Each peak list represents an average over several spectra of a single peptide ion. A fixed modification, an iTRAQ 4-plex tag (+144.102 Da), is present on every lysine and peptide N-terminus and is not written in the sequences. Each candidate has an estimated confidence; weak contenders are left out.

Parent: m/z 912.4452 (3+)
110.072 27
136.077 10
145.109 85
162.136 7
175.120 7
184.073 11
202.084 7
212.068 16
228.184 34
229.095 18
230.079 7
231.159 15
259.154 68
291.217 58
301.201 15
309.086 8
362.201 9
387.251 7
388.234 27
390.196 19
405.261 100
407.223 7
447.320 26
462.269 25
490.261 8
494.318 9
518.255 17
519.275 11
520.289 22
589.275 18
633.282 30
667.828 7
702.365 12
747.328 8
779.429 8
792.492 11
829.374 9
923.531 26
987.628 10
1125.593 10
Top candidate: NMQDNSNKNEFSDMKDNK [very strong]
Modifications: only the fixed ones; Calculated monoisotopic mass: 2734.3138 Da; Intensity explained: 71%; Cleavages seen: 12 of 17
Peak assignments:
mz,ion
145.109,tag ion
184.073,int(NS-H2O)
202.084,int(NS)
230.079,int(DN)
231.159,a_1
259.154,b_1
291.217,y_1
362.201,a_2
387.251,y_2-H2O
388.234,y_2-NH3
390.196,b_2
405.261,y_2
462.269,y_5++
490.261,a_3
518.255,b_3
519.275,int(DMK)
520.289,y_3
633.282,b_4
667.828,b_9++
747.328,b_5
792.492,y_4
923.531,y_5
1125.593,y_7

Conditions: Origin (species): Plasmodium falciparum. Fragmentation mode: HCD.